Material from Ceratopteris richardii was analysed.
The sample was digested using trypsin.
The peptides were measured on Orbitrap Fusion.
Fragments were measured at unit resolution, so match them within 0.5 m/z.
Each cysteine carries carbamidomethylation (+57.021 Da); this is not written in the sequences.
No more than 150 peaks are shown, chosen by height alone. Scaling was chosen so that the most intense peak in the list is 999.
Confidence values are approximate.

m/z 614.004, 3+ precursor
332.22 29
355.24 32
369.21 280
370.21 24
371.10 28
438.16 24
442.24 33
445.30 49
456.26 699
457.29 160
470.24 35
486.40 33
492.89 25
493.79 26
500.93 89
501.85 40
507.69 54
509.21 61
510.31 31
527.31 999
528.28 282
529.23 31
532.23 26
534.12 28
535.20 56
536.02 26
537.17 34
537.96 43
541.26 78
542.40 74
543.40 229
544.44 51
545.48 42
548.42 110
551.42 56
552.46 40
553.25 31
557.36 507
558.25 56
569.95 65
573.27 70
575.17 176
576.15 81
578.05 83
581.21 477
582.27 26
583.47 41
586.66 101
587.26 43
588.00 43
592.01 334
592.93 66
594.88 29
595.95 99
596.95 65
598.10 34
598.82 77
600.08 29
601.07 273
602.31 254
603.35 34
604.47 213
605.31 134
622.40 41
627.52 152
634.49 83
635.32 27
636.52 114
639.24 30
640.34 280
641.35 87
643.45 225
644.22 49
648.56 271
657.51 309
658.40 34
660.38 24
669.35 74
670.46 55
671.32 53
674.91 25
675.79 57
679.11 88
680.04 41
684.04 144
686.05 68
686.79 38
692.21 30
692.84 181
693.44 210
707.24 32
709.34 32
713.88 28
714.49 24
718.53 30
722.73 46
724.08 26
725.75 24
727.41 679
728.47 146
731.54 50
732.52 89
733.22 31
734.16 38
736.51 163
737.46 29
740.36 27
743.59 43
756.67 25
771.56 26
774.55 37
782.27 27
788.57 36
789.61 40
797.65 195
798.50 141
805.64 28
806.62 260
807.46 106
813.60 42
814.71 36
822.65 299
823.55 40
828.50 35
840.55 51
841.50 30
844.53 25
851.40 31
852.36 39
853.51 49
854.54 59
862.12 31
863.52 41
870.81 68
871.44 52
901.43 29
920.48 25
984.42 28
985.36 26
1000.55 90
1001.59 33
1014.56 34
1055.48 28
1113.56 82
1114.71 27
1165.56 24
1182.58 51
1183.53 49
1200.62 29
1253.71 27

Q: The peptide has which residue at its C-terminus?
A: Arginine [R].

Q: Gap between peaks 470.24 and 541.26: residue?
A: Gap of 71.02 observed, consistent with residue mass 71.04 for alanine (A).

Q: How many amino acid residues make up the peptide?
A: 18 amino acid residues.

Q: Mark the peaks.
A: 369.21 is y3 +PPR; 456.26 is y4 +S; 527.31 is y5 +A; 640.34 is y6 +I; 727.41 is y7 +S; 840.55 is y8 +I; 586.66 is y11^2 +PAY; 822.65 is y16^2; 581.21 is y17^3 +P; 355.24 is b4; 470.24 is b5 +D; 541.26 is b6 +A; 669.35 is b7 +K; 1000.55 is b10 +PAY; 500.93 is b10^2; 1113.56 is b11 +I; 557.36 is b11^2; 1200.62 is b12 +S; 601.07 is b12^2; 657.51 is b13^2 +I; 692.84 is b14^2 +A; 736.51 is b15^2 +S; 548.42 is b11-H2O^2; 592.01 is b12-H2O^2; 648.56 is b13-H2O^2; 684.04 is b14-H2O^2; 370.21 is y3+i; 457.29 is y4+i; 528.28 is y5+i; 641.35 is y6+i; 728.47 is y7+i; 841.50 is y8+i; 1001.59 is b10+i; 1114.71 is b11+i

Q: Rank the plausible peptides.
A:
#1 VPGTDAKPAYISIASPPR (confidence 99%)

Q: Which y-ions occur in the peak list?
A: y3, y4, y5, y6, y7, y8, y11, y16 and y17.

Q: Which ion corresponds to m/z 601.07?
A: That's b12^2 at m/z 601.07, in other words the first 12 residues (VPGTDAKPAYIS), charge 2+.